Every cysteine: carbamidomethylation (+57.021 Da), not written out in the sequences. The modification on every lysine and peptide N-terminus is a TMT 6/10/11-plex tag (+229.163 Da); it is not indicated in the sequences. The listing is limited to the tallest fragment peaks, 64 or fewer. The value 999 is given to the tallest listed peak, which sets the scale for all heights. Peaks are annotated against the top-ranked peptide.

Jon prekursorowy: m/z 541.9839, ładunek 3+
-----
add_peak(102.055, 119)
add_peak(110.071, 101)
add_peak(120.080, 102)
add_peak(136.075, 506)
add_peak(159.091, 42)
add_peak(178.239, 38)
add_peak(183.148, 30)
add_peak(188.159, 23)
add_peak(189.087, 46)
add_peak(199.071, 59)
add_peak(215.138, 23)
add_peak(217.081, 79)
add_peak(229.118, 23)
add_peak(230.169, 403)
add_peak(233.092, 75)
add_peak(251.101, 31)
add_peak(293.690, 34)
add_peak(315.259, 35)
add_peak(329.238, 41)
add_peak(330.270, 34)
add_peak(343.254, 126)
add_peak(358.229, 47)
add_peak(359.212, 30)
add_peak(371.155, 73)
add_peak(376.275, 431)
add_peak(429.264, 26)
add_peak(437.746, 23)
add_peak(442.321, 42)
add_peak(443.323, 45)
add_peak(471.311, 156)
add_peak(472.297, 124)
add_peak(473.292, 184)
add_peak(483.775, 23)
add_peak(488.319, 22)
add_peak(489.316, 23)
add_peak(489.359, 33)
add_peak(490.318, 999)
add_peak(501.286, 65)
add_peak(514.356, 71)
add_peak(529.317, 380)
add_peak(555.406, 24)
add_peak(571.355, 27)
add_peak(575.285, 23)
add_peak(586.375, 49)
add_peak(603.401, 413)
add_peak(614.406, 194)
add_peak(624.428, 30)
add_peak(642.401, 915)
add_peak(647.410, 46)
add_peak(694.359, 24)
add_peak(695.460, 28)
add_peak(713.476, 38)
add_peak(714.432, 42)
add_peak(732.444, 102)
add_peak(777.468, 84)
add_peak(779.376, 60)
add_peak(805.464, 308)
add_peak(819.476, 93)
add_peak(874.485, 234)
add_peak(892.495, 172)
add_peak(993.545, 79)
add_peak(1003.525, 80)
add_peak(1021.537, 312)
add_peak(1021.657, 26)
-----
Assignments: 376.275: y1+ +K | 490.318: y2+ +N | 603.401: y3+ +L | 732.444: y4+ +E | 819.476: y5+ +S | 343.254: b1+ +I | 472.297: b2+ +E | 529.317: b3+ +G | 642.401: b4+ +L | 805.464: b5+ +Y | 892.495: b6+ +S | 1021.537: b7+ +E | 473.292: y2-NH3+ | 586.375: y3-NH3+ | 293.690: y3-NH3++ | 714.432: y4-H2O+ | 874.485: b6-H2O+ | 1003.525: b7-H2O+ | 315.259: a1+ | 614.406: a4+ | 777.468: a5+ | 993.545: a7+ | 189.087: internal SE-CO | 199.071: internal SE-H2O | 217.081: internal SE | 233.092: internal YS-H2O | 251.101: internal YS | 102.055: E immonium | 136.075: Y immonium | 230.169: tag ion
Putative peptide: IEGLYSELNK [high, 99%]
Modifications: only the fixed ones | Molecular formula: C68[13C]8H124N14[15N]2O22 | Precursor error: +0.8 ppm | Bonds covered: 9 of 9 | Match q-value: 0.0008 | Taxon: Felis catus | Residues whose order the peaks leave open: none

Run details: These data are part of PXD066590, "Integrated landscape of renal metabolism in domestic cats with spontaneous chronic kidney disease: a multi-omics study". The sample material stems from Felis catus. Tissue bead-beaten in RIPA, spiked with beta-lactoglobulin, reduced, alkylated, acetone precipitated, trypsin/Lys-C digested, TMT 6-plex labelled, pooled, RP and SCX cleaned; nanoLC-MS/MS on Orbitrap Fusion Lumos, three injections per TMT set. Experimental condition: material: kidney cortex. Digestion was done with trypsin. Mass spectrometer used: Orbitrap Fusion Lumos.